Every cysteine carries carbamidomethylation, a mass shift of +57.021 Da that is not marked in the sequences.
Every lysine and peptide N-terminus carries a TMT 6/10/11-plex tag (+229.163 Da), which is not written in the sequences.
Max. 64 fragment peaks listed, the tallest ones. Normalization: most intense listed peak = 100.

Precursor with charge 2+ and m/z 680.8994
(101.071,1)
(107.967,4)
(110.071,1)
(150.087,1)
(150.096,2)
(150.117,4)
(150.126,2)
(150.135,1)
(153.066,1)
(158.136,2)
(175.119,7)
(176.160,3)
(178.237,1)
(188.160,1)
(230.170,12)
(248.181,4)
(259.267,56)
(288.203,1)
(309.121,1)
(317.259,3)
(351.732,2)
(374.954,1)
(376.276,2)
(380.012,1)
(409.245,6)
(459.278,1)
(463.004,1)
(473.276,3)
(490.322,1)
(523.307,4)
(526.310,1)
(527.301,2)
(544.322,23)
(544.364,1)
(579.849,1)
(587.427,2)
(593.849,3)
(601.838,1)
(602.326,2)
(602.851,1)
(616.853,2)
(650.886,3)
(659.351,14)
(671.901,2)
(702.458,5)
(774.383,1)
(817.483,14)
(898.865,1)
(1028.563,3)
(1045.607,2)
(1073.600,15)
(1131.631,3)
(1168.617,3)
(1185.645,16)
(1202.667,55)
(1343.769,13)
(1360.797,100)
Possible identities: {"KN(+0.98)DQQIR": "almost certain"}
Molecular formula: C52[13C]8H103N15[15N]2O18; Calculated monoisotopic mass: 1359.7876 Da; Mass error: -2.5 ppm; Matched intensity: 49%; Order not fixed by the main ion series: none
Explained peaks: 101.071 -> imm(Q) | 175.119 -> y1 | 230.170 -> whole tag | 288.203 -> y2 | 473.276 -> b4(2+) | 526.310 -> y4-H2O | 527.301 -> y4-NH3 | 544.322 -> y4 | 587.427 -> b1 | 593.849 -> b6(2+) | 659.351 -> y5 | 671.901 -> prec-H2O(2+) | 702.458 -> b2 | 774.383 -> y6 | 817.483 -> b3 | 1045.607 -> a5 | 1073.600 -> b5 | 1360.797 -> prec

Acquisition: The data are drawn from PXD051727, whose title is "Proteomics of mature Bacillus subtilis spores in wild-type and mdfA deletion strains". Biological source: Bacillus subtilis PY79. The sample: strain: PY79; material: mature spores; extract: high pH reversed-phase peptide fraction; fraction: 3. Digest: trypsin. Instrument used: Orbitrap Fusion.